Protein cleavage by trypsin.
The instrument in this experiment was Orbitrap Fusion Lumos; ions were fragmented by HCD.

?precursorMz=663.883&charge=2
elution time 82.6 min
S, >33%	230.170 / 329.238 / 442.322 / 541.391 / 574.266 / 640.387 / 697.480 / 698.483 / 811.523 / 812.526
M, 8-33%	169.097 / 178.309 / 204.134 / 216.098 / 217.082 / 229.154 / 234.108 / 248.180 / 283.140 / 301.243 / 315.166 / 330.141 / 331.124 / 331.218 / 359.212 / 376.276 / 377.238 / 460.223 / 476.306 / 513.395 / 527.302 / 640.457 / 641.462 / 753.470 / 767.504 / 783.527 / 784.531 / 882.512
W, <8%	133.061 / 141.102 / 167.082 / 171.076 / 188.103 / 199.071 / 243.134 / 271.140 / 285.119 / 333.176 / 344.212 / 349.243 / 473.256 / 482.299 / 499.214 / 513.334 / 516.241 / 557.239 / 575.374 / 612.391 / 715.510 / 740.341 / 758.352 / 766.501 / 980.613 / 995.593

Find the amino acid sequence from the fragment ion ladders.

The neutral mass is 1325.751 Da for the 2+ precursor at m/z 663.883.

For the y series, read from the C-terminus and start from water plus a proton (19.018):
y1 133.061: +114.043 = N
y2 234.108: +101.047 = T
y(n) 516.241: +282.133 = a stretch of undetermined residues
Intact peptide (MH+) less the final y ion: 810.52 = a stretch of undetermined residues

b ladder, starting at 1.007 for a proton, read from the N-terminus:
b1 329.238: +328.231 = V with the terminal +229.16
b2 442.322: +113.084 = L/I
b3 541.391: +99.069 = V
b4 640.457: +99.066 = V
b5 697.480: +57.023 = G
b6 811.523: +114.043 = N

These steps get as far as (tmt)-VLVVGN[282.133 Da]TN, leaving the gaps open. L stands for leucine or isoleucine, which have the same mass.

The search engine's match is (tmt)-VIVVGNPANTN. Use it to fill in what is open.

PAN accounts for the 282.133 gap (calc. 282.133).
Its calculated mass is 1325.751 Da, and the precursor gives 1325.751.

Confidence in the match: near certain, 99%
What each peak is: y1+ 133.061; y2-H2O+ 216.098; y2-NH3+ 217.082; cleaved tag 230.170; y2+ 234.108; internal-VGN 271.140; internal-NPA 283.140; a1+ 301.243; b1+ 329.238; y3-H2O+ 330.141; y3-NH3+ 331.124; b2+ 442.322; y5-NH3+ 499.214; a3+ 513.395; y5+ 516.241; b3+ 541.391; b4+ 640.457; b5+ 697.480; a6+ 783.527; b6+ 811.523